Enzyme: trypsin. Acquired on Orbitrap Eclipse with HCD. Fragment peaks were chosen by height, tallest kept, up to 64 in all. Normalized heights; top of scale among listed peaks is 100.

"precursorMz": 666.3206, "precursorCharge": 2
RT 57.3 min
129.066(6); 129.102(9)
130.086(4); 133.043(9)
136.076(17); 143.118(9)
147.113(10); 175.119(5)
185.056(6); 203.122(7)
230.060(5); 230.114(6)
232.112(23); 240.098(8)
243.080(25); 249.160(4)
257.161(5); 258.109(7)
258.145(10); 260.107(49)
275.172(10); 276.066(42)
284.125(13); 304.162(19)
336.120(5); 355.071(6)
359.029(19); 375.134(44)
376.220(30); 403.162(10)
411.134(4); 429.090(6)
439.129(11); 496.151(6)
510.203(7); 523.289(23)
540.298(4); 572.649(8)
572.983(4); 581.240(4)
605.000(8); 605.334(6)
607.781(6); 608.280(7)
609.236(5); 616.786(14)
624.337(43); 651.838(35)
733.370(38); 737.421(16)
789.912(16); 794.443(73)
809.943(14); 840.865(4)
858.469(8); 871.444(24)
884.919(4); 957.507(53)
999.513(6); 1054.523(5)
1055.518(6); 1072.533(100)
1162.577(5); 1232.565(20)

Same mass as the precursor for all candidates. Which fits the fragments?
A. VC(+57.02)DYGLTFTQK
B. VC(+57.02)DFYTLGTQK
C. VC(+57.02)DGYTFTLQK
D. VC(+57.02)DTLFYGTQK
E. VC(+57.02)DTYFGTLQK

(A)

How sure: 0.99
Explained peaks:
mz,ion
1072.533,y(9)
794.443,y(7)
957.507,y(8)
260.107,b(2)
375.134,b(3)
624.337,y(5)
276.066,int. C(+57.02)D
376.220,y(3)
523.289,y(4)
232.112,a(2)
1232.565,y(10)
304.162,y(5)-NH3^2+
136.076,immonium Y
737.421,y(6)
616.786,y(10)^2+
439.129,int. C(+57.02)DY
275.172,y(2)
258.145,y(2)-NH3
147.113,y(1)
129.102,y(1)-H2O
133.043,immonium C(cam)
608.280,y(10)-H2O^2+ M+1
1055.518,y(9)-H2O M+1
607.781,y(10)-H2O^2+
230.114,int. TQ
496.151,int. C(+57.02)DYG
1054.523,y(9)-H2O
257.161,y(2)-H2O
336.120,int. DYG
130.086,y(1)-NH3